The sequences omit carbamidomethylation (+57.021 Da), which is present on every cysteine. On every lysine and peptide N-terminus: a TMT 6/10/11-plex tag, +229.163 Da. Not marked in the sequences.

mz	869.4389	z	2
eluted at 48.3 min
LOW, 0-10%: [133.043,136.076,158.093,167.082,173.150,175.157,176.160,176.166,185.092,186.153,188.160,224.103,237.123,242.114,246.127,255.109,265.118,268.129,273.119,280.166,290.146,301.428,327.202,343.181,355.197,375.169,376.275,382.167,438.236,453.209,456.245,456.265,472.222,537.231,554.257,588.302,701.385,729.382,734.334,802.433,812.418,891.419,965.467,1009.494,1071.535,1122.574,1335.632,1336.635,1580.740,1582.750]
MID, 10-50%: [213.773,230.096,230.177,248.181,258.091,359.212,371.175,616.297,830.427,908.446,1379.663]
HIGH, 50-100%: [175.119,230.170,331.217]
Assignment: EPCITPSGITYDR
Estimated probability: 99%
Mods: only the fixed ones
Intensity explained: 76%
Backbone bonds with an ion: 10 of 12
Marked peaks: {"133.04": "imm C(cam)", "136.08": "imm Y", "158.09": "y1-NH3+", "167.08": "internal PS-H2O", "175.12": "y1+", "185.09": "internal PS", "224.10": "internal PSG-H2O", "230.10": "internal PC-CO", "230.17": "tag ion", "237.12": "internal TY-CO", "242.11": "internal PSG", "258.09": "internal PC", "265.12": "internal TY", "273.12": "y2-NH3+", "290.15": "y2+", "331.22": "a1+", "355.20": "internal PSGI", "359.21": "b1+", "371.18": "internal PCI", "375.17": "internal CIT", "453.21": "y3+", "456.25": "internal PSGIT", "456.27": "b2+", "472.22": "internal PCIT", "537.23": "y4-NH3+", "554.26": "y4+", "588.30": "a3+", "616.30": "b3+", "701.39": "a4+", "729.38": "b4+", "802.43": "a5+", "812.42": "b5-H2O+", "830.43": "b5+", "891.42": "y8-NH3+", "908.45": "y8+", "1009.49": "y9+", "1071.54": "b8+", "1122.57": "y10+", "1379.66": "y12+"}

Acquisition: The specimen is from Mus musculus. Insoluble proteome of hippocampus from 12-month-old wild-type and N40K transgenic mice (splicing-related Alzheimer's disease model) was profiled to find protein changes in insoluble fractions. Samples were TMT-multiplexed and fractionated by basic pH reverse-phase chromatography before LC-MS/MS. Experimental condition: run type: fraction series; material: hippocampus; time: 12 months of age; extract: RIPA-insoluble fraction (8 M urea, 2% SDS); tmt mix: wild type and N40K transgenic; fraction: 32. The protease used was trypsin. Instrument: Q Exactive HF; fragmentation: HCD.